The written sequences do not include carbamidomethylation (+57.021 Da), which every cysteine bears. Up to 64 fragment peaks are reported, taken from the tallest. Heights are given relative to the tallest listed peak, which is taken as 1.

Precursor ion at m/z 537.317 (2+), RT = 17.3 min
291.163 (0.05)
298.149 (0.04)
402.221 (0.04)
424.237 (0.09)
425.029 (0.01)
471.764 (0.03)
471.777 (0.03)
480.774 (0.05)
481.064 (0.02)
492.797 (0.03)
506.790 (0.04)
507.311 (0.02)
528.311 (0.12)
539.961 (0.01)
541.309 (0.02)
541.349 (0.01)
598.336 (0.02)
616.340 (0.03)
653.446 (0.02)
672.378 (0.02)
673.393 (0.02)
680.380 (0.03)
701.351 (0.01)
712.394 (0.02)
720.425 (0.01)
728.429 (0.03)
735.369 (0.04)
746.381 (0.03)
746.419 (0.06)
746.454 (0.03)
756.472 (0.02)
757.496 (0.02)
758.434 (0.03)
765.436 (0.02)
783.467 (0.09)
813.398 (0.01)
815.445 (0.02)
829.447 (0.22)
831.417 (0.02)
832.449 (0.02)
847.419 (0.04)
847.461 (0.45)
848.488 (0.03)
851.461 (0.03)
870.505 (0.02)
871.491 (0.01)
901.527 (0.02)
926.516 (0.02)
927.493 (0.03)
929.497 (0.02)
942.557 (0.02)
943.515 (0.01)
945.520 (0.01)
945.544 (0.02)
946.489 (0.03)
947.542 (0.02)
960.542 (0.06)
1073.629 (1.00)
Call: LLTGRIESGK
Estimated confidence: 0.99
PTMs: none
Molecular formula: C46H84N14O15
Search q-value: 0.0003
Precursor neutral mass: 1072.619 Da
Residues the ladder does not order: G4-R5, I6-E7, G9-K10
Ions assigned: y3 (291.163), y8++ (424.237), y9-H2O++ (471.777), y9++ (480.774), precursor-H2O++ (528.311), b5 (541.349), y6-NH3 (672.378), y7 (746.419), b7 (783.467), y8-H2O (829.447), y8 (847.461), b8 (870.505), y9-NH3 (943.515), y9 (960.542), precursor (1073.629)

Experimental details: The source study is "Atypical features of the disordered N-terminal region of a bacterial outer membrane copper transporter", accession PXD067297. In terms of species, the sample is from Caulobacter vibrioides NA1000. Conditions of this sample: strain: NA1000; medium: PYE. Proteolytic enzyme: trypsin. The experiment used timsTOF Pro as its mass spectrometer.